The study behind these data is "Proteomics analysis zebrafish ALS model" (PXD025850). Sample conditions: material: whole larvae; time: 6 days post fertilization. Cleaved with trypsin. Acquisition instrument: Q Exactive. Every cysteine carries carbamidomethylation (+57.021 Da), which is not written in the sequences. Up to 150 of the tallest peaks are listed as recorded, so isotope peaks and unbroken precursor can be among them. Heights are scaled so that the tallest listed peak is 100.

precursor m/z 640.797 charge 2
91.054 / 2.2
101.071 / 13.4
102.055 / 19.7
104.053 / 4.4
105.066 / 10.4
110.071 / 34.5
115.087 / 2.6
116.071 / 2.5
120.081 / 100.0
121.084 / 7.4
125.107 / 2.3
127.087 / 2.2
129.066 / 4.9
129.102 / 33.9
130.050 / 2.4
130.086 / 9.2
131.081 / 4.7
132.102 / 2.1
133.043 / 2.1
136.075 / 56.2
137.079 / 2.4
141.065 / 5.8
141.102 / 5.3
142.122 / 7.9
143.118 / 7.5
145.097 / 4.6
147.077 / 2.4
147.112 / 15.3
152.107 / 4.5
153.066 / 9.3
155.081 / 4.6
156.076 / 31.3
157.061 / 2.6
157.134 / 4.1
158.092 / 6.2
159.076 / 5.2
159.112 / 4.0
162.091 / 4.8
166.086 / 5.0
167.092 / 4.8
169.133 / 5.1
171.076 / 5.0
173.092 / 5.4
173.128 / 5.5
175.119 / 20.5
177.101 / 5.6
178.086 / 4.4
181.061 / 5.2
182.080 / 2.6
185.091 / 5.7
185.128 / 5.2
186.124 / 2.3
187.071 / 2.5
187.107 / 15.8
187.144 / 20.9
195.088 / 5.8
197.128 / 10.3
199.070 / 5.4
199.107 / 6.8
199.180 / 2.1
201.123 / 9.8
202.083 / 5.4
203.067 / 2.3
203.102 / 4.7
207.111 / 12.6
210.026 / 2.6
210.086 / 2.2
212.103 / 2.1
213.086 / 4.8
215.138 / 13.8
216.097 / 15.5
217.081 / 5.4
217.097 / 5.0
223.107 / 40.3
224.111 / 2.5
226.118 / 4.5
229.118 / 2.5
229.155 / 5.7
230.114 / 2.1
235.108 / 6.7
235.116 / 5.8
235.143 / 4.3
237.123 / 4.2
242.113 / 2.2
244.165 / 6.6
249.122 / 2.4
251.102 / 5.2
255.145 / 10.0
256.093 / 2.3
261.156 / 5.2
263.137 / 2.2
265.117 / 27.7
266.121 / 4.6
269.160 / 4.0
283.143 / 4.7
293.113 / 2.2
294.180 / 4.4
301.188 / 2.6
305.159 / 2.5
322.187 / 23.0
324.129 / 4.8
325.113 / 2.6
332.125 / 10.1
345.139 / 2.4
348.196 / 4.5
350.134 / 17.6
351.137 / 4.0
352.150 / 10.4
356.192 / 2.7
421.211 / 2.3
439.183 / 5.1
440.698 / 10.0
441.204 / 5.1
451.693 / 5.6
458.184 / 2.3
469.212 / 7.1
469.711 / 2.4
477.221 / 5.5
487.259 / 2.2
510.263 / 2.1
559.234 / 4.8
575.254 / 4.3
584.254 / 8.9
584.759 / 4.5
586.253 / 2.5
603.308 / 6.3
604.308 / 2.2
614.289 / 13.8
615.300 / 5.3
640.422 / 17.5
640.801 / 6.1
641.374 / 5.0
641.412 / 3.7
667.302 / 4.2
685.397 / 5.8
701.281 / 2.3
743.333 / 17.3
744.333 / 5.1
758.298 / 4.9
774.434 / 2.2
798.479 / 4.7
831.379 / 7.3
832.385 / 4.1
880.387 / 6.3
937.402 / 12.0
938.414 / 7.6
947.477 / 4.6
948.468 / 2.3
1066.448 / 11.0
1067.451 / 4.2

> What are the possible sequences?
LTEGHEYEFR
Confidence in the match: secure, 99%
Next best: none

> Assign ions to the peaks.
imm E: 102.055
imm H: 110.071
imm F: 120.081
imm F M+1: 121.084
imm Y: 136.075
imm Y M+1: 137.079
y1-NH3: 158.092
y1: 175.119
a2: 187.144
b2-H2O: 197.128
b2: 215.138
y2-NH3: 305.159
y2: 322.187
int EGH: 324.129
y6 2+: 440.698
y7 2+: 469.212
y7 2+ M+1: 469.711
y9-H2O 2+: 575.254
y9 2+: 584.254
y9 2+ M+1: 584.759
y4: 614.289
b6: 667.302
y5: 743.333
y5 M+1: 744.333
y6: 880.387
y7: 937.402
y7 M+1: 938.414
y8: 1066.448
y8 M+1: 1067.451

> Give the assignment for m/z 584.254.
Assignment for m/z 584.254: y9 2+, i.e. the last 9 residues (TEGHEYEFR), charge 2+.

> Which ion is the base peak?
m/z 120.081 corresponds to imm F, i.e. the immonium ion of phenylalanine.

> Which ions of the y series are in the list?
y1, y2, y4, y5, y6, y7, y8 and y9.